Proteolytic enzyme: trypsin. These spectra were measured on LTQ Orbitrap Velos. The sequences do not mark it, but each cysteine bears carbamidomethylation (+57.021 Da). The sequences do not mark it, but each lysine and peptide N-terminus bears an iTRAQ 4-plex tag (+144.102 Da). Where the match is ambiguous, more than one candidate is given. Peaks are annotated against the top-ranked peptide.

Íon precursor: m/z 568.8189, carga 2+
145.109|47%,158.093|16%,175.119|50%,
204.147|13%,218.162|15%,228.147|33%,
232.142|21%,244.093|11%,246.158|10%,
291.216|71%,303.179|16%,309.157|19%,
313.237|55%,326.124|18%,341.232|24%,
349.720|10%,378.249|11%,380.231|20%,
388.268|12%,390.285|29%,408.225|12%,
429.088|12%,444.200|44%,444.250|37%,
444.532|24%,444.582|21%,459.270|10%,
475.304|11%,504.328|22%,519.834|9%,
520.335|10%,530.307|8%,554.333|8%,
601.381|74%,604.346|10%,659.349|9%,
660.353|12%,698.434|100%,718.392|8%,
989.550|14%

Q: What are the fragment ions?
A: 145.109 -> cleaved tag, 291.216 -> y(1), 309.157 -> internal PPN, 326.124 -> b(1), 341.232 -> b(2)-H3PO4, 349.720 -> y(5)^2, 390.285 -> y(2), 408.225 -> internal PPNV, 504.328 -> y(3), 519.834 -> p-H3PO4^2, 520.335 -> p-H3PO4^2 M+1, 601.381 -> y(4), 698.434 -> y(5)

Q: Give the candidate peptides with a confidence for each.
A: T[+79.9663]LPPNVK (confidence 99%)